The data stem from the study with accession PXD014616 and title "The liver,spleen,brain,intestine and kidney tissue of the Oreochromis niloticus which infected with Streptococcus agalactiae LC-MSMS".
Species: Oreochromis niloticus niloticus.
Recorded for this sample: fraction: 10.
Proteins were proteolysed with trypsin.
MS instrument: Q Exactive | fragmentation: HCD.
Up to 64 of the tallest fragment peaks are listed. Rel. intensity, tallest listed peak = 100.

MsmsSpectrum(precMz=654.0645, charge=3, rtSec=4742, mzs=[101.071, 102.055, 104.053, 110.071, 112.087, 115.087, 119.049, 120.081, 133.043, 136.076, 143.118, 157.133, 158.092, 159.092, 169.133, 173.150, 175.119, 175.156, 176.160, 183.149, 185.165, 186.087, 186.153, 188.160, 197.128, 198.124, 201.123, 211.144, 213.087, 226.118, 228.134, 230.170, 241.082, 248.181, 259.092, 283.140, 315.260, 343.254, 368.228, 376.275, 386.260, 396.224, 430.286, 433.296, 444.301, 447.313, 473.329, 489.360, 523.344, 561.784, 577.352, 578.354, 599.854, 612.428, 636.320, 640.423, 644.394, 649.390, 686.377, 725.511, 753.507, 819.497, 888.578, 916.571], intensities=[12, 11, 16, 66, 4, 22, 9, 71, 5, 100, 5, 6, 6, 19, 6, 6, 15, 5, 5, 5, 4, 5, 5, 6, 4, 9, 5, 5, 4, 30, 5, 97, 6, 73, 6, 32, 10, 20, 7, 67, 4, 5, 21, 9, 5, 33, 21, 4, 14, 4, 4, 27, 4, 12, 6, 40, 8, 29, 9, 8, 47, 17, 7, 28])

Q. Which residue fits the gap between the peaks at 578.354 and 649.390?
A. The difference is 71.036, which corresponds to alanine (A), residue mass 71.037.

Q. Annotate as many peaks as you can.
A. y1 at 376.275, y2 at 447.313, y3 at 578.354, y4 at 649.390, y6 at 819.497, b1 at 343.254, b2 at 430.286, b4 at 640.423, b5 at 753.507, b6 at 916.571, a1 at 315.260, a4 at 612.428, a5 at 725.511, a6 at 888.578, int PQG at 283.140, int PQGL at 396.224, imm. Q at 101.071, imm. M at 104.053, imm. Y at 136.076, intact tag at 230.170

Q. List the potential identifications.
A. [+229.1629]-LSPIIYPQGLAMAK[+229.1629]
Estimated confidence: 99%

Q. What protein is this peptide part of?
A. small monomeric GTPase (RAC1, I3KV36), residues 134 to 147.

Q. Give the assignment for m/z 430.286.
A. m/z 430.286 = b2; the first 2 residues (LS), charge 1+.

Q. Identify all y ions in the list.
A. y1, y2, y3, y4 and y6.